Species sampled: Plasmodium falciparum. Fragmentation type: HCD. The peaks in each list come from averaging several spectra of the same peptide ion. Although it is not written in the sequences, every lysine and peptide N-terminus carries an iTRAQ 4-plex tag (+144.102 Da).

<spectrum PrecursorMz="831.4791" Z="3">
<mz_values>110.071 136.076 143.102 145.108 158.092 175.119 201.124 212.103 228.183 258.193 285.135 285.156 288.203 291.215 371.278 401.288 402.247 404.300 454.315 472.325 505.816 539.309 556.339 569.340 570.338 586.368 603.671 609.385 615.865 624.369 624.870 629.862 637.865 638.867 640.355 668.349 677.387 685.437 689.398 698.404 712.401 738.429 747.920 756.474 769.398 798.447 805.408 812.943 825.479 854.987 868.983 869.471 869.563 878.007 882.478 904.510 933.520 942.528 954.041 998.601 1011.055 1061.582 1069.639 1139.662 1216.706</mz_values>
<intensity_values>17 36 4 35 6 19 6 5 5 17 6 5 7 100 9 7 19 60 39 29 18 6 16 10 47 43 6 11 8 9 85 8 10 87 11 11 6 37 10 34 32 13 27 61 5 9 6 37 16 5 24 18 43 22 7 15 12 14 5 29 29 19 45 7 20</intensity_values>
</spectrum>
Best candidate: LLTHEKEHFAELAVNAILR
Chance of being right: 0.99
Next best: none close
Modified residues: only the fixed ones; Molecular formula: C108[13C]6H186N30[15N]2O30; Calculated mass: 2491.4155 Da; Matched intensity: 67%
Assigned peaks: 110.071 is imm. H, 145.108 is cleaved tag, 158.092 is y_1-NH3, 175.119 is y_1, 258.193 is b_1, 285.135 is int HF, 285.156 is int AVN, 288.203 is y_2, 371.278 is b_2, 401.288 is y_3, 402.247 is int EK, 454.315 is b_3-H2O, 472.325 is b_3, 505.816 is b_6++, 539.309 is int HEK, 569.340 is y_5-NH3, 570.338 is b_7++, 586.368 is y_5, 609.385 is b_4, 629.862 is b_8-H2O++, 638.867 is b_8++, 640.355 is int THEK, 668.349 is int HEKE, 677.387 is y_12++, 685.437 is y_6, 712.401 is b_9++, 738.429 is b_5, 747.920 is b_10++, 756.474 is y_7, 825.479 is p-H2O+++, 868.983 is b_12++, 869.471 is b_12++ 13C, 869.563 is y_8, 878.007 is y_14++, 904.510 is b_13++, 933.520 is y_15-H2O++, 942.528 is y_15++, 954.041 is b_14++, 998.601 is y_9, 1011.055 is b_15++, 1061.582 is y_17++, 1069.639 is y_10, 1139.662 is b_7, 1216.706 is y_11